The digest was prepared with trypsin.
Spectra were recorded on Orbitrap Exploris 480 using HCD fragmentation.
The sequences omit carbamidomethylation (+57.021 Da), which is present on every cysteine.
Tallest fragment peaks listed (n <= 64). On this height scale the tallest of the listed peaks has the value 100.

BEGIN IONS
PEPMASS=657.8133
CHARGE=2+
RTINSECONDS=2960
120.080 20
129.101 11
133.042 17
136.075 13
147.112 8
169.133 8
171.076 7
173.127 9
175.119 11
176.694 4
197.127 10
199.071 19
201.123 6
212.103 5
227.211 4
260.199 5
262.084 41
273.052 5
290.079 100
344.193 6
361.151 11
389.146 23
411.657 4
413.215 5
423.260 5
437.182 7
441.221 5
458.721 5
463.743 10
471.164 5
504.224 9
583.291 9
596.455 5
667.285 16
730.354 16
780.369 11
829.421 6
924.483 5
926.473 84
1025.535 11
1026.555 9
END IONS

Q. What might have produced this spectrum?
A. CEVPVFCYIK
Conf.: secure, 99%

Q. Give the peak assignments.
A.
* 120.080 = Imm-F
* 129.101 = y1-H2O
* 133.042 = a1
* 136.075 = Imm-Y
* 147.112 = y1
* 169.133 = internal VP-CO
* 197.127 = internal VP
* 260.199 = y2
* 262.084 = a2
* 290.079 = b2
* 344.193 = internal PVF
* 361.151 = a3
* 389.146 = b3
* 423.260 = y3
* 437.182 = internal CYI
* 463.743 = y7++
* 471.164 = internal FCY
* 504.224 = internal PVFC
* 583.291 = y4
* 667.285 = internal PVFCY
* 730.354 = y5
* 780.369 = internal PVFCYI
* 829.421 = y6
* 926.473 = y7
* 1025.535 = y8

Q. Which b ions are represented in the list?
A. b2 and b3.

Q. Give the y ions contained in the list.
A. y1, y2, y3, y4, y5, y6, y7 and y8.